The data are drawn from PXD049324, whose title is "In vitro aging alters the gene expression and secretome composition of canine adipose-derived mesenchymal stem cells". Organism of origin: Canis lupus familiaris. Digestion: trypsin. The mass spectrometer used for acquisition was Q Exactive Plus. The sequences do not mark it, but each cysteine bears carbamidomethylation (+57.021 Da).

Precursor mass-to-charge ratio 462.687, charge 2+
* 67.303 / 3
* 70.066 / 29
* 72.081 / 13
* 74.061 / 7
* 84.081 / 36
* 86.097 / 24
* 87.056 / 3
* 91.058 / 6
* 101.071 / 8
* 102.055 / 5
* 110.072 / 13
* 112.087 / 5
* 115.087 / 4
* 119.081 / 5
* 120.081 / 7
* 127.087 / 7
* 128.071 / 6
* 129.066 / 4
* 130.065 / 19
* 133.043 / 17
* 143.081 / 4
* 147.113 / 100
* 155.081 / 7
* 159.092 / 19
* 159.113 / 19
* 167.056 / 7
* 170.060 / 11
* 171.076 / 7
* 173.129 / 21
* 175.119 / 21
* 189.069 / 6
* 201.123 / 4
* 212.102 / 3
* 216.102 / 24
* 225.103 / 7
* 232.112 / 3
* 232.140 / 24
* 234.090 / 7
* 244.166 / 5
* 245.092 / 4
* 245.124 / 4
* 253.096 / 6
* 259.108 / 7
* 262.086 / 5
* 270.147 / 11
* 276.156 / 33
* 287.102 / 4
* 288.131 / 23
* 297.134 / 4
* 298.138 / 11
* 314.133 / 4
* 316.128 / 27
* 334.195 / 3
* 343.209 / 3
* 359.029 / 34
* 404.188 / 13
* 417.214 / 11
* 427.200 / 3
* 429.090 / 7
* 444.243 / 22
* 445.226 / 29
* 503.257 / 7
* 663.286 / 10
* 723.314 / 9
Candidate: CTCSSPGR - fairly high
Mods: only the fixed ones
Elemental formula: C33H57N13O14S2
Intensity explained: 16%
Cleavages seen: 4 of 7
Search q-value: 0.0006
Protein match: Zinc finger protein 821 (ZNF821, A0A8I3N2L8)
Residues: 316-323
Matched peaks: 70.066 is immonium P, 74.061 is immonium T, 112.087 is immonium R-NH3, 133.043 is a1, 175.119 is y1, 232.140 is y2, 234.090 is a2, 262.086 is b2, 503.257 is y5, 663.286 is y6